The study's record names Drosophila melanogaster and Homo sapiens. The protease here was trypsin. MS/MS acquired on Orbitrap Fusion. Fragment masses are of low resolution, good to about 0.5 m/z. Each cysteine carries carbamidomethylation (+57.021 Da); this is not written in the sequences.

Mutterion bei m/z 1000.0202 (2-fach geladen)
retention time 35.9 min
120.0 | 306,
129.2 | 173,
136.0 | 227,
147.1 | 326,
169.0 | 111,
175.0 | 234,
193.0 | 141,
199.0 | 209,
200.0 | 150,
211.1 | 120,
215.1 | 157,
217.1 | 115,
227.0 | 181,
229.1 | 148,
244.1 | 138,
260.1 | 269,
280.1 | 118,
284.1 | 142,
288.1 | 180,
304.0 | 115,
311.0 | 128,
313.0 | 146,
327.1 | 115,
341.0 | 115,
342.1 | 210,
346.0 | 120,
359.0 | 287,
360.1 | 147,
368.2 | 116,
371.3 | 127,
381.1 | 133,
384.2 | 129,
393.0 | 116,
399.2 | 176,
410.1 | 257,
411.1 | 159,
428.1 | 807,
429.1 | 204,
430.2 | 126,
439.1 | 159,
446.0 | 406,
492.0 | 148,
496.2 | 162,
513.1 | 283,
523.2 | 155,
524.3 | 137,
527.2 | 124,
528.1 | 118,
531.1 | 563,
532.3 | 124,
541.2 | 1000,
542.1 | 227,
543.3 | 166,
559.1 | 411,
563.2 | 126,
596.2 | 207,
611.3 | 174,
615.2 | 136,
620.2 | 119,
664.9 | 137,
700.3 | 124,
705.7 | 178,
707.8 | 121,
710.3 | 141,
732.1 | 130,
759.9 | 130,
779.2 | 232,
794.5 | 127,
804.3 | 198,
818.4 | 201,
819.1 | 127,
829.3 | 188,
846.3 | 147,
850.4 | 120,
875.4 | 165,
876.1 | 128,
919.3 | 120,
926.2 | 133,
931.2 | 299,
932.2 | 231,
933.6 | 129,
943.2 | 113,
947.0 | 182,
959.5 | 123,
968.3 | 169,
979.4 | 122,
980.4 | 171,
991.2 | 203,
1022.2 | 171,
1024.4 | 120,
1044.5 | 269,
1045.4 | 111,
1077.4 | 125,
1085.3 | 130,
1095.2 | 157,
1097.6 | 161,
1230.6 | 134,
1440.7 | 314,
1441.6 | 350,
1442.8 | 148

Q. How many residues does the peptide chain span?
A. 17 residues long.

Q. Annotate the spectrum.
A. 175.0 is y1; 304.0 is y2; 818.4 is y7; 1044.5 is y9; 1230.6 is y10; 1440.7 is y12; 359.0 is b3; 446.0 is b4; 559.1 is b5; 341.0 is b3-H2O; 428.1 is b4-H2O; 541.2 is b5-H2O; 531.1 is a5; 429.1 is b4-H2O iso1; 542.1 is b5-H2O iso1; 1045.4 is y9 iso1; 1441.6 is y12 iso1

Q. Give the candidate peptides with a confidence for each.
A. {"CPTSIPLWILSANLEER": 0.99}

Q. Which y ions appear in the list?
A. y1, y2, y7, y9, y10 and y12.

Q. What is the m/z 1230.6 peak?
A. The ion at m/z 1230.6 is y10, corresponding to the last 10 residues (WILSANLEER), charge 1+.

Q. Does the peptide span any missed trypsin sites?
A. None were missed.